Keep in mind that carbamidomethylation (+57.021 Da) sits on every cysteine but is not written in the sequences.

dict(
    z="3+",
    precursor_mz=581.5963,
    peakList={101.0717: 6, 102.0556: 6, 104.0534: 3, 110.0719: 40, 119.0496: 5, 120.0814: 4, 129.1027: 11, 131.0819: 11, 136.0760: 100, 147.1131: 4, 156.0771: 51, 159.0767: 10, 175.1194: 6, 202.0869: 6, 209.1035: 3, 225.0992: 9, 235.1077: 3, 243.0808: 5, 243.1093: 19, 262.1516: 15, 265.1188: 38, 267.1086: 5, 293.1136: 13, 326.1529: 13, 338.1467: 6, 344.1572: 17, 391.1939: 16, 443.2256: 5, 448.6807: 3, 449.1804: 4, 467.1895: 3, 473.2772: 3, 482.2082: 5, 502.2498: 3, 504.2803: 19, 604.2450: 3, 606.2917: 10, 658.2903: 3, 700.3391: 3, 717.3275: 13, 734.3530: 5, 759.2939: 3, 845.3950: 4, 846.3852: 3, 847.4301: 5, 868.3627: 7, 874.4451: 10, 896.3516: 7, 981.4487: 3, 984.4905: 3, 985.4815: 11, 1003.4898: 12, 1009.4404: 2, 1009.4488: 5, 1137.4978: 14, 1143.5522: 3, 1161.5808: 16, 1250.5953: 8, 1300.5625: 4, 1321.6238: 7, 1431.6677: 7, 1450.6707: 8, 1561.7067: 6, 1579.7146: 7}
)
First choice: YEEAHEHLQYVTSH
Reliability: 99%
Runners-up: none in contention
Mods: none | Chemical formula: C77H107N21O26 | Cleavages seen: 12 of 13 | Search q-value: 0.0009 | Protein: Sodium stibogluconate resistance protein (Tb07.27E10.660, Q57ZF5) | Order not fixed by the main ion series: H5-E6
Assigned peaks: 101.07: immonium Q; 102.06: immonium E; 110.07: immonium H; 136.08: immonium Y; 156.08: y1; 209.10: internal AH; 225.10: y2-H2O; 243.11: y2; 265.12: a2; 267.11: internal HE; 293.11: b2; 338.15: internal EAH; 344.16: y3; 443.23: y4; 448.68: b7++; 467.19: internal EEAH; 504.28: internal LQYV; 606.29: y5; 717.33: y6-NH3; 734.35: y6; 759.29: b6; 847.43: y7; 868.36: a7; 896.35: b7; 981.45: a8; 984.49: y8; 1009.44: b8; 1137.50: b9; 1250.60: y10; 1300.56: b10; 1321.62: y11; 1450.67: y12; 1561.71: y13-H2O; 1579.71: y13

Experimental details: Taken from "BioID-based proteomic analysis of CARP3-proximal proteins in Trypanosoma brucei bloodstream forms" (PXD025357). The sample was prepared from Trypanosoma brucei. Peptides were produced with trypsin as the protease. Spectrometer: Q Exactive. Fragments with a clear isotope pattern were recalculated as singly charged ions.